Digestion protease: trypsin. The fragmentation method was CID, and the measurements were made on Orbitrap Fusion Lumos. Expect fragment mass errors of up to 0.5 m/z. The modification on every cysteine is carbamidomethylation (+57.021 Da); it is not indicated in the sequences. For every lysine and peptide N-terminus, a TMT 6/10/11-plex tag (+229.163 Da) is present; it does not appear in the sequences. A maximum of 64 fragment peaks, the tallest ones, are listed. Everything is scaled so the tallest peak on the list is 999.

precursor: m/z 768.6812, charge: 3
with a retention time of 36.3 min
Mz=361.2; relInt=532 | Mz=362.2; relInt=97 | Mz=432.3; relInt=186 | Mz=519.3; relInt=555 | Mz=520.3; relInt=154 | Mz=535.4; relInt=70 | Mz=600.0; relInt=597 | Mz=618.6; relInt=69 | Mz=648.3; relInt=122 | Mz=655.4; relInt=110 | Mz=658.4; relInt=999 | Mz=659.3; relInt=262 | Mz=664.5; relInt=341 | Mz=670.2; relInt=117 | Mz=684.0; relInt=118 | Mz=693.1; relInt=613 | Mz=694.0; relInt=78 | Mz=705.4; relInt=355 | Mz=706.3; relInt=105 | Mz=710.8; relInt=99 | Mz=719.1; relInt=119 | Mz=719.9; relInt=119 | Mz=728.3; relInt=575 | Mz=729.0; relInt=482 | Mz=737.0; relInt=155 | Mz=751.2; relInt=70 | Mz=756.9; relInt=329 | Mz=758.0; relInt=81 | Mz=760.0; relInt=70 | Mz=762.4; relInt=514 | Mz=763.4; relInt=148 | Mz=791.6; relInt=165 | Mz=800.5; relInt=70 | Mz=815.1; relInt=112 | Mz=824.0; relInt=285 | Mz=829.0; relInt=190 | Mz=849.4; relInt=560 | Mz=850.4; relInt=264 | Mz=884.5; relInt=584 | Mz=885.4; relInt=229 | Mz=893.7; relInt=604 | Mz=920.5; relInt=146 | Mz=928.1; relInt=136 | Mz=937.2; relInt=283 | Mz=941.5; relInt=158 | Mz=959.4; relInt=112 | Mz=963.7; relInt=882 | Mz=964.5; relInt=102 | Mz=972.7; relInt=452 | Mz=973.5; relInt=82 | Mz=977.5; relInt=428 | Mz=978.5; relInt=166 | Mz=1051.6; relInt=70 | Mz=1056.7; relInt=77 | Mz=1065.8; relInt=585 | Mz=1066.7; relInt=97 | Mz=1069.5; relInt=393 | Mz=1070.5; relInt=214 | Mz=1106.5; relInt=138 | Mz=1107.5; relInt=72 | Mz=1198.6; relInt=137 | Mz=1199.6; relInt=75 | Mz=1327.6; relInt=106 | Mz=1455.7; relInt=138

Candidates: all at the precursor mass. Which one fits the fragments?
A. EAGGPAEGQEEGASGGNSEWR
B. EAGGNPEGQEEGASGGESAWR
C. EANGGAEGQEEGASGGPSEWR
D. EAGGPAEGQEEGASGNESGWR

Option B, EAGGNPEGQEEGASGGESAWR.

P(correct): 99%
Labelled peaks:
y2	361.2
y3	432.3
y4	519.3
y5	648.3
y6	705.4
y7	762.4
y8	849.4
y9	920.5
y10	977.5
y11	1106.5
y12²⁺	618.6
y14²⁺	710.8
y16²⁺	824.0
b5	658.4
b8	941.5
b9	1069.5
b9²⁺	535.4
b10	1198.6
b10²⁺	600.0
b11	1327.6
b11²⁺	664.5
b12²⁺	693.1
b13	1455.7
b13²⁺	728.3
b15²⁺	800.5
b16²⁺	829.0
b17²⁺	893.7
b18²⁺	937.2
b19²⁺	972.7
b20²⁺	1065.8
y16-H2O²⁺	815.1
b9-H2O	1051.6
b11-H2O²⁺	655.4
b12-H2O²⁺	684.0
b15-H2O²⁺	791.6
b18-H2O²⁺	928.1
b19-H2O²⁺	963.7
b20-H2O²⁺	1056.7
b7 or b17-H2O²⁺	884.5
y2 iso1	362.2
y4 iso1	520.3
b5 iso1	659.3
y6 iso1	706.3
y7 iso1	763.4
y8 iso1	850.4
y10 iso1	978.5
b9 iso1	1070.5
y11 iso1	1107.5
b10 iso1	1199.6